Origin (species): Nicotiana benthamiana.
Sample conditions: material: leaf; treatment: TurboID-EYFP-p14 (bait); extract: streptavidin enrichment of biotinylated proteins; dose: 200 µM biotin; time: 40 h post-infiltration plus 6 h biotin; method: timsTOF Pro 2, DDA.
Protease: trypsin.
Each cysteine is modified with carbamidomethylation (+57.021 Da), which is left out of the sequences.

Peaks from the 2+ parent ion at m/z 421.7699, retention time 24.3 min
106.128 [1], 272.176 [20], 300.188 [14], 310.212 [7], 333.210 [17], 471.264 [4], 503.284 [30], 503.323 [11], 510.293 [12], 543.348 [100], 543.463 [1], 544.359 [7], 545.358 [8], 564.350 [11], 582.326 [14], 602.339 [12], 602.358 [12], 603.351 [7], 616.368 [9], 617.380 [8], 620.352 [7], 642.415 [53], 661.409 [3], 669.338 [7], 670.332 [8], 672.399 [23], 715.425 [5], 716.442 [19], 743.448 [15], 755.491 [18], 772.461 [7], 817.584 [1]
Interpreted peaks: 272.176 = y5(2+) | 300.188 = b3 | 310.212 = internal LVP | 333.210 = y3 | 543.348 = y5 | 642.415 = y6 | 755.491 = y7
Possible peptides: {"SLVPLVSK": "probable"}
Molecular formula: C39H71N9O11 | Precursor error: -2.4 ppm | Backbone bonds with an ion: 4 of 7 | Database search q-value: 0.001 | Neutral mass: 841.525 Da | Order taken from the database: P4-L5, V6-K8